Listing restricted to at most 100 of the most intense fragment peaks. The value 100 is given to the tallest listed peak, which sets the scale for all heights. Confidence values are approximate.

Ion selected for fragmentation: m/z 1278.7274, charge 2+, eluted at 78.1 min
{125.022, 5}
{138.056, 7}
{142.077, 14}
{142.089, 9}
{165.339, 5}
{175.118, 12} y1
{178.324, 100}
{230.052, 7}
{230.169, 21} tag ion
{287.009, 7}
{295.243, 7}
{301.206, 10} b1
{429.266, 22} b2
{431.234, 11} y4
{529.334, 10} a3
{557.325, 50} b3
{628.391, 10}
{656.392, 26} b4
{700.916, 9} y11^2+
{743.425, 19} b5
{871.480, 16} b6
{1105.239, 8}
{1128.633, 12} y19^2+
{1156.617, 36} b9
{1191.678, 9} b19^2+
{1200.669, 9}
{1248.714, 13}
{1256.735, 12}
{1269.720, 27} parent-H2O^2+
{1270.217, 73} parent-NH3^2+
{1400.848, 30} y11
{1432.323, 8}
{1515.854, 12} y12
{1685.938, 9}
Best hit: (tmt)-AQQVSQGLDVLTAK(tmt)VENAAR
Reliability: near certain, 99%
Close rivals: nothing close
Modified residues: a TMT 6/10/11-plex tag on the N-terminus and a TMT 6/10/11-plex tag on K14; Calculated monoisotopic mass: 2555.4437 Da; Precursor mass error: -1.3 ppm; Bonds covered: 10 of 19; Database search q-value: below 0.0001; Species: Homo sapiens

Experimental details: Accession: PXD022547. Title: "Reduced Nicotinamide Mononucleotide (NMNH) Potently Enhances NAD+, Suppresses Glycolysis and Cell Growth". Taxonomy: Homo sapiens. The sample: material: cultured cells. Enzyme used for proteolysis: trypsin. Fragmentation was carried out by HCD, with Orbitrap Fusion Lumos as the instrument.